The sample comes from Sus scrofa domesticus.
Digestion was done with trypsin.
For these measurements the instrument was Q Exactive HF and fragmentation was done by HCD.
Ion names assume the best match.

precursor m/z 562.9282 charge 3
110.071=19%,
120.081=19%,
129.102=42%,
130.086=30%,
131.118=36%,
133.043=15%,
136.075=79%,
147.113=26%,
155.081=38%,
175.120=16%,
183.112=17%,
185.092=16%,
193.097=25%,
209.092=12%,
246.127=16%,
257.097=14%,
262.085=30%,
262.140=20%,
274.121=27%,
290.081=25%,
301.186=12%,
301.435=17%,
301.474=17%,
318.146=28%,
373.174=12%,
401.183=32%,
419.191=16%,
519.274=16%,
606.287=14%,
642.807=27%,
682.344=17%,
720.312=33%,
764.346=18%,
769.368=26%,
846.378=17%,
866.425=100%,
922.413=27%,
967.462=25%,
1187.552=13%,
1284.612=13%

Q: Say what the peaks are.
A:
mz,ion
147.11,y1 +K
262.14,y2 +D
519.27,y4 +KE
682.34,y5 +Y
769.37,y6 +S
866.43,y7 +P
967.46,y8 +T
1187.55,y10 +GY
1284.61,y11 +P
642.81,y11++
274.12,b2 +IC[+57.0215]
720.31,b6
129.10,y1-H2O
130.09,y1-NH3
373.17,y3-H2O
246.13,a2
155.08,int PG
185.09,int PS
262.09,int C[+57.0215]E-CO
290.08,int C[+57.0215]E
318.15,int PGY
419.19,int PGYT
133.04,imm(C(cam))
136.08,imm(Y)

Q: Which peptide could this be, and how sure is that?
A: IC[+57.0215]EPGYTPSYKEDK - confident

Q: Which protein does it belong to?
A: Cathepsin B (CTSB, A1E295), residues 210 to 223.

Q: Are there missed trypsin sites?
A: The enzyme failed to cut after K11, giving a count of 1.